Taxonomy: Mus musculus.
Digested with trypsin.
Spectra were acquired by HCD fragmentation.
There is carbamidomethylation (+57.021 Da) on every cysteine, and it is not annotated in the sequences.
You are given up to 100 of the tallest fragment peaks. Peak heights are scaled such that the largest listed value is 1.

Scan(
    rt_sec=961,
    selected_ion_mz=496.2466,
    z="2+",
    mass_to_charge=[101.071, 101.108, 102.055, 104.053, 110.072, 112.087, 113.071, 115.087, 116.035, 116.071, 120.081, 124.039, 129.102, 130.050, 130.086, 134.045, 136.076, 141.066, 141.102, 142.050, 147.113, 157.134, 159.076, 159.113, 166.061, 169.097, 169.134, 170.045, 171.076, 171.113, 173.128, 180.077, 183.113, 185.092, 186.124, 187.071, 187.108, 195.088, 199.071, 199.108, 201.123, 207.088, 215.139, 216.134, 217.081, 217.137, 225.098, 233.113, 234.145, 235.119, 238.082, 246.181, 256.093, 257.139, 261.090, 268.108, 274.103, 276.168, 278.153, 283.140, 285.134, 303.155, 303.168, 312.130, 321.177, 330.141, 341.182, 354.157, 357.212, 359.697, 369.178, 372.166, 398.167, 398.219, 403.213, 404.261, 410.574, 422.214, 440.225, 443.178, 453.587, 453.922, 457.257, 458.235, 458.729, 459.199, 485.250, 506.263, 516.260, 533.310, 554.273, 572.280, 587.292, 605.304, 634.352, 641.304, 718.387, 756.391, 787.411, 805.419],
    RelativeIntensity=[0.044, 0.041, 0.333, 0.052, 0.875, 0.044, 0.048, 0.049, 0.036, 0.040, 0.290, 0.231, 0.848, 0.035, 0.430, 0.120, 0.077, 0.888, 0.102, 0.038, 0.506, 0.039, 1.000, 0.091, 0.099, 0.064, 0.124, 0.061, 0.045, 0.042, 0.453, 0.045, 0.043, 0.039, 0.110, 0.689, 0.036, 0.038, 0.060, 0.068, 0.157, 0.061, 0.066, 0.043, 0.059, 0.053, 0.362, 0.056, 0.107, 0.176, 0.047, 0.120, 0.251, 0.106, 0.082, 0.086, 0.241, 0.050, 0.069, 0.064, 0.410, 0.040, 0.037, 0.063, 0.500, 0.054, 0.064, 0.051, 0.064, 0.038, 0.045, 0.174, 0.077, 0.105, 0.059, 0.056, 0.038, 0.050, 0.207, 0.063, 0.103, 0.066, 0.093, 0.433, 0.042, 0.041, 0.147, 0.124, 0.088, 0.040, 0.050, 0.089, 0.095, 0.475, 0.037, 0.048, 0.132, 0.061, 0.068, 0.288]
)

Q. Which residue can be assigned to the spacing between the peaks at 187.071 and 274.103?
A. It works out to 87.032, which fits serine (S) (residue mass 87.032).

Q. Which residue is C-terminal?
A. K, that is, lysine.

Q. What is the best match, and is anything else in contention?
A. GESLFHSSK
Confidence: almost certain

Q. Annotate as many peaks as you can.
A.
101.108  K immonium
102.055  E immonium
110.072  H immonium
120.081  F immonium
129.102  y1-H2O
130.086  y1-NH3
147.113  y1
159.076  a2
173.128  internal SL-CO
183.113  internal SL-H2O
187.071  b2
199.071  internal ES-H2O
201.123  internal SL
207.088  internal HS-H2O
216.134  y2-H2O
217.081  internal ES
225.098  internal HS
234.145  y2
256.093  b3-H2O
257.139  internal FH-CO
274.103  b3
285.134  internal FH
303.155  y5++
303.168  y3-H2O
312.130  internal HSS
321.177  y3
354.157  internal FHS-H2O
359.697  y6++
369.178  b4-H2O
372.166  internal FHS
398.219  internal LFH
403.213  y7++
440.225  y4-H2O
458.235  y4
458.729  y8-H2O++
459.199  internal FHSS
485.250  internal SLFH
587.292  y5-H2O
605.304  y5
718.387  y6
787.411  y7-H2O
805.419  y7

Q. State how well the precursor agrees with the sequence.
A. Calculated m/z 496.2458 implies an error of +1.6 ppm.

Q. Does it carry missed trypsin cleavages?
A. Zero.

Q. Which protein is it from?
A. Epithelial cell adhesion molecule (Epcam, Q99JW5), residues 222 to 230 (other genes whose proteins hold it: 1).